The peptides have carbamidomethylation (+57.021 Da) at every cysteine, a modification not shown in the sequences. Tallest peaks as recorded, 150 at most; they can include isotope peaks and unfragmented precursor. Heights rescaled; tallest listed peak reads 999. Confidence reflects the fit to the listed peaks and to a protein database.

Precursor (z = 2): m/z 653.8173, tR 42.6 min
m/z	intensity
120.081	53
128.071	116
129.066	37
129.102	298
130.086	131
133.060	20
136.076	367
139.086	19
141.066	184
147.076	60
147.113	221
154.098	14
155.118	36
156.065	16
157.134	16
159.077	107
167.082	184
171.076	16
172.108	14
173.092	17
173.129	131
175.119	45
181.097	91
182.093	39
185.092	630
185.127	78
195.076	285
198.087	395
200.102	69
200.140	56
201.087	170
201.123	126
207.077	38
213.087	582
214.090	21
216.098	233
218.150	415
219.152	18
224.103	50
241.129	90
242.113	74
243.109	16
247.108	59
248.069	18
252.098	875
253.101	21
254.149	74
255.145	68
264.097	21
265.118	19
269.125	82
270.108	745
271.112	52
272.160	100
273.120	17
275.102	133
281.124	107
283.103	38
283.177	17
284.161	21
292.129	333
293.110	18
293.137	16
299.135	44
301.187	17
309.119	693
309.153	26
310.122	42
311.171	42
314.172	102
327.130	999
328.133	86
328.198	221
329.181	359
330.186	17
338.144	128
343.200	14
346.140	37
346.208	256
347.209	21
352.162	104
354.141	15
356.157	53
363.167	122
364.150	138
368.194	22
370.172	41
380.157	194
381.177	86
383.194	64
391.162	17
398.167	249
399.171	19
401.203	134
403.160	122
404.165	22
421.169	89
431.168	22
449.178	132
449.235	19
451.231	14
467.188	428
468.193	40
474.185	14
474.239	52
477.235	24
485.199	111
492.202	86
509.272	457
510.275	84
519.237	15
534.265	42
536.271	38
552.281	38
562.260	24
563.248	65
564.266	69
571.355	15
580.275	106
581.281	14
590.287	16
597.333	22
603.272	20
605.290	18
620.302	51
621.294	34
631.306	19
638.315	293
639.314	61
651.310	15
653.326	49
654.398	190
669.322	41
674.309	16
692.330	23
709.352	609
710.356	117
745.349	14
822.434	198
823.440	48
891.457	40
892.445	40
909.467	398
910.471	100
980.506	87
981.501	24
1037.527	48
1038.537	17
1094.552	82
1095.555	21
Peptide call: (+26)-EGGGASLAEYQAK
P(correct): 90%
Could also be: nothing close
Mass error: -0.0 ppm
Intensity explained: 82%
Cleavages seen: 12 of 12
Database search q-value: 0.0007
Measured neutral mass: 1305.620 Da
Assigned peaks:
ion	m/z
a(1)	128.071
int. GA	129.066
y(1)-H2O	129.102
y(1)-NH3	130.086
immonium Y	136.076
int. AS-H2O	141.066
y(1)	147.113
b(1)	156.065
int. LA-CO	157.134
int. AS	159.077
int. QA-CO	172.108
int. AE-CO	173.092
a(2)	185.092
int. LA	185.127
b(2)-H2O	195.076
int. GAS-H2O	198.087
int. QA	200.102
y(2)-H2O	200.140
int. AE	201.087
y(2)-NH3	201.123
b(2)	213.087
b(2) M+1	214.090
int. GAS	216.098
y(2)	218.150
y(2) M+1	219.152
a(3)	242.113
int. GGGA	243.109
b(3)-H2O	252.098
b(3)-H2O M+1	253.101
int. ASL-H2O	254.149
b(3)	270.108
b(3) M+1	271.112
int. ASL	272.160
int. GGAS	273.120
int. YQ	292.129
a(4)	299.135
b(4)-H2O	309.119
b(4)-H2O M+1	310.122
int. LAE	314.172
b(4)	327.130
b(4) M+1	328.133
y(3)-H2O	328.198
y(3)-NH3	329.181
y(3)-NH3 M+1	330.186
int. ASLA	343.200
int. AEY-H2O	346.140
y(3)	346.208
y(3) M+1	347.209
int. YQA	363.167
int. AEY	364.150
a(5)	370.172
b(5)-H2O	380.157
b(5)	398.167
b(5) M+1	399.171
int. SLAE	401.203
int. EYQ-H2O	403.160
int. EYQ-H2O M+1	404.165
int. EYQ	421.169
b(6)-H2O	467.188
b(6)-H2O M+1	468.193
int. LAEY	477.235
b(6)	485.199
y(4)	509.272
y(4) M+1	510.275
b(7)-H2O	580.275
b(7)-H2O M+1	581.281
y(5)-H2O	620.302
y(5)	638.315
y(5) M+1	639.314
b(8)-H2O	651.310
b(8)	669.322
y(6)-NH3	692.330
y(6)	709.352
y(6) M+1	710.356
y(7)	822.434
y(7) M+1	823.440
y(8)-H2O	891.457
y(8)-NH3	892.445
y(8)	909.467
y(8) M+1	910.471
y(9)	980.506
y(9) M+1	981.501
y(10)	1037.527
y(10) M+1	1038.537
y(11)	1094.552
y(11) M+1	1095.555

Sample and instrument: Enzymatic digestion was performed using trypsin. Acquisition instrument: Q Exactive.